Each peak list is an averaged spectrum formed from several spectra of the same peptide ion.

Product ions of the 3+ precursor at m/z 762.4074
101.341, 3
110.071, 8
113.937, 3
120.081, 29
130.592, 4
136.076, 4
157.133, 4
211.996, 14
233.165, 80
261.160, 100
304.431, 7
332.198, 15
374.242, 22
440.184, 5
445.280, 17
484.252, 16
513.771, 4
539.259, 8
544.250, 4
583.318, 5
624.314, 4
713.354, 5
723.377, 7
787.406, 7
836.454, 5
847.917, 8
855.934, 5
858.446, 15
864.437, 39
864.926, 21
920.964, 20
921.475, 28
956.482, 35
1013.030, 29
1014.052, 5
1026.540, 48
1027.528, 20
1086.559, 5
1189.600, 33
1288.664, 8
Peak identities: b2 = 261.16; a2 = 233.17; y10 = 1026.54; y17++ = 864.44; y19++ = 956.48; y11 = 1189.60; y20++ = 1013.03; immonium F = 120.08; y18++ isotope = 921.48; b3 = 374.24; y17++ isotope = 864.93; y10 isotope = 1027.53; y18++ = 920.96; b4 = 445.28; y4 = 484.25; internal-FIA = 332.20; y8 = 858.45; y12 = 1288.66; immonium H = 110.07; y7 = 787.41; y21++ = 1086.56; y5 = 583.32; y13++ = 713.35; y10++ = 513.77; immonium Y = 136.08
Rank 1: IFIAIGTSGHVYPAAGFVHEAK 0.99
Theoretical neutral mass: 2284.2004 Da
Share of listed intensity explained: 88%
Bond coverage: 13 of 21
Species: Escherichia coli
Order not shown by the fragments: G6-G9, P13-A14, G16-F17, H19-K22

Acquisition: organism=Escherichia coli. Ion dissociation was performed by HCD.